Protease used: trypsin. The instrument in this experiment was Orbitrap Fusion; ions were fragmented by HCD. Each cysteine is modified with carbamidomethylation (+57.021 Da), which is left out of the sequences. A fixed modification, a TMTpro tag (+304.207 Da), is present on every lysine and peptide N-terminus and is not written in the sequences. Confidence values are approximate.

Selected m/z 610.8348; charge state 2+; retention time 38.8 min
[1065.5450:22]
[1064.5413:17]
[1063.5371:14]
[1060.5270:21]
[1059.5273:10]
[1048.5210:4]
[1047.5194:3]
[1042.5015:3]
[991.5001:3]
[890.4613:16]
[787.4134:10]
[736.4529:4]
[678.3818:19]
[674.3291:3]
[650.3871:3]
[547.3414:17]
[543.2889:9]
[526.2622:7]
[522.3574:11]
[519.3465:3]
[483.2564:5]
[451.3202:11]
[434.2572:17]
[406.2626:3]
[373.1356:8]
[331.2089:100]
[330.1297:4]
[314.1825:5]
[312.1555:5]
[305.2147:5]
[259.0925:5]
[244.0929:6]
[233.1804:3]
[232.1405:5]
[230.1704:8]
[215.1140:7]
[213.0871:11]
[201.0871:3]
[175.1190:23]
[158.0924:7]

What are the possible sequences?
ELMPDVGR (prob. 99%)

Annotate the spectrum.
158.0924: y1-NH3, 175.1190: y1, 213.0871: internal PD, 215.1140: y2-NH3, 232.1405: y2, 305.2147: cleaved tag, 312.1555: internal PDV, 314.1825: y3-NH3, 331.2089: y3, 406.2626: a1, 434.2572: b1, 519.3465: a2, 526.2622: y5-NH3, 543.2889: y5, 547.3414: b2, 650.3871: a3, 674.3291: y6, 678.3818: b3, 787.4134: y7, 890.4613: b5

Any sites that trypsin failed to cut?
None were missed.